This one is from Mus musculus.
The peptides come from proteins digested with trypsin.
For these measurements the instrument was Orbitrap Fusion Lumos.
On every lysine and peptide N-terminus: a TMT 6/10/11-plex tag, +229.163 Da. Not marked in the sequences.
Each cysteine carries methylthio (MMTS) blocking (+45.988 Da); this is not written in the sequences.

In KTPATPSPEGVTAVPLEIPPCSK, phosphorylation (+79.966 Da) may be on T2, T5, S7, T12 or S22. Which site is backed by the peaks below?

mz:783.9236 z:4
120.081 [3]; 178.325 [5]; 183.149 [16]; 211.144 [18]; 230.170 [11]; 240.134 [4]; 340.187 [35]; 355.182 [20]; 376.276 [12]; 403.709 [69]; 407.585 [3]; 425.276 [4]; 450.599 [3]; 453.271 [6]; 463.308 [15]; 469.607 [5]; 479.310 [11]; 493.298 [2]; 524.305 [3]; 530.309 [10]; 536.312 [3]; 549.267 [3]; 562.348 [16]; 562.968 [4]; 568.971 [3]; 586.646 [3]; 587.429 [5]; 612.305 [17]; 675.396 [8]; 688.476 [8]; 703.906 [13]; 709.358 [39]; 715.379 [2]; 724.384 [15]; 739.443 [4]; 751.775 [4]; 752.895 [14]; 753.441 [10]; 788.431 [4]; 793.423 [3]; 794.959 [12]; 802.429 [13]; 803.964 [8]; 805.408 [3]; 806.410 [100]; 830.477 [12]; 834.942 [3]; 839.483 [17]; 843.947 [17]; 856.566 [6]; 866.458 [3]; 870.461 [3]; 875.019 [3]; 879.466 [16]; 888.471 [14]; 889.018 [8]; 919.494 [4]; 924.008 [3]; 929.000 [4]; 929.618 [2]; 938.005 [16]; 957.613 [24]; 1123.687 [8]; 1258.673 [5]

Looking at b5++ at 479.310 and b5 at 957.613, the match is with S7, not with T5. The assignment to S7 agrees with b5++ at 479.310, b2 at 688.476 and b5 at 957.613, while the assignment to T2 does not. The evidence from b9++ at 724.384, b10++ at 752.895 and b11++ at 802.429 fits S7 and not T12. It sits on S7: KTPATPS[Phospho]PEGVTAVPLEIPPCSK.

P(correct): 99%
Peak assignments: PL-CO internal = 183.149; PL internal = 211.144; intact tag = 230.170; PLE internal = 340.187; y4++ = 355.182; y1 = 376.276; y5++ = 403.709; PLEI internal = 453.271; y2 = 463.308; b5++ = 479.310; b7-H3PO4++ = 562.348; b1 = 587.429; y3 = 612.305; b9-H3PO4++ = 675.396; b2 = 688.476; b10-H3PO4++ = 703.906; y4 = 709.358; b9-H2O++ = 715.379; b9++ = 724.384; b10++ = 752.895; b11-H3PO4++ = 753.441; b11-H2O++ = 793.423; b11++ = 802.429; b12-H3PO4++ = 803.964; y5 = 806.410; y14-NH3++ = 834.942; b13-H3PO4++ = 839.483; b12-H2O++ = 843.947; b4 = 856.566; b13-H2O++ = 879.466; b13++ = 888.471; b14-H3PO4++ = 889.018; y6 = 919.494; b14-H2O++ = 929.000; a5 = 929.618; b14++ = 938.005; b5 = 957.613; b7-H3PO4 = 1123.687; y9 = 1258.673